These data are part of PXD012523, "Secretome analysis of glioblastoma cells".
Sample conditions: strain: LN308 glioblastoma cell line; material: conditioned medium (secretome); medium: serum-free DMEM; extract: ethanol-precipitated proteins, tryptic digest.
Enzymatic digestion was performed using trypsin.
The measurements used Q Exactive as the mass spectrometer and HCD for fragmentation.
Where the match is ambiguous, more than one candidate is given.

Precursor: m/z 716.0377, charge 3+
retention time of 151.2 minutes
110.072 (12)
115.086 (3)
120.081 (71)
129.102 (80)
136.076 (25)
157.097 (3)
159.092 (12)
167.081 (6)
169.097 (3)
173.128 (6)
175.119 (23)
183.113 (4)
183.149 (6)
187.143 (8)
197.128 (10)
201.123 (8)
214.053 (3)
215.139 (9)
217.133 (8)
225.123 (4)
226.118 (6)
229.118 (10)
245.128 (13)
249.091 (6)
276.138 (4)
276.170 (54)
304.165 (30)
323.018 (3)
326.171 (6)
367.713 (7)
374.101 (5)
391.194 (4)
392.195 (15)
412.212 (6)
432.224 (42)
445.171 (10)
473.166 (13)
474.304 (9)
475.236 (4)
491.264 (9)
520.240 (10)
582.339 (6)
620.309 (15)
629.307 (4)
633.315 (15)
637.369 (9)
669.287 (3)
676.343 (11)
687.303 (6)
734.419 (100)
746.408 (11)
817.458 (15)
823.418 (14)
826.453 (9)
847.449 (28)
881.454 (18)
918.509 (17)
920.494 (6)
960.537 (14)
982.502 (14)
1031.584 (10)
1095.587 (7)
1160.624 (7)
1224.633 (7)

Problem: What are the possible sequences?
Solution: [Carbamidomethyl]-VFQPFFVELTM[Oxidation]PYSVIR (confidence 90%)

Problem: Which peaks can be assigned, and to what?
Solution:
- F immonium, 120.081
- a1, 129.102
- Y immonium, 136.076
- b1, 157.097
- y1, 175.119
- internal-LT-CO, 187.143
- internal-LT-H2O, 197.128
- internal-VE-CO, 201.123
- internal-LT, 215.139
- internal-PF-CO, 217.133
- internal-QP, 226.118
- internal-VE, 229.118
- internal-PF, 245.128
- internal-TM[Oxidation], 249.091
- a2, 276.170
- b2, 304.165
- y6++, 367.713
- internal-PFF, 392.195
- b3, 432.224
- y4, 474.304
- internal-PFFV, 491.264
- internal-PFFVE, 620.309
- y5, 637.369
- b5, 676.343
- y6, 734.419
- y7-CH4SO, 817.458
- b6, 823.418
- y7, 881.454
- y8-CH4SO, 918.509
- y8, 982.502
- y9-CH4SO, 1031.584
- y9, 1095.587
- y10-CH4SO, 1160.624
- y10, 1224.633

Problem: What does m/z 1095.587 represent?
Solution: The ion at m/z 1095.587 is y9, corresponding to the last 9 residues (LTMPYSVIR), charge 1+.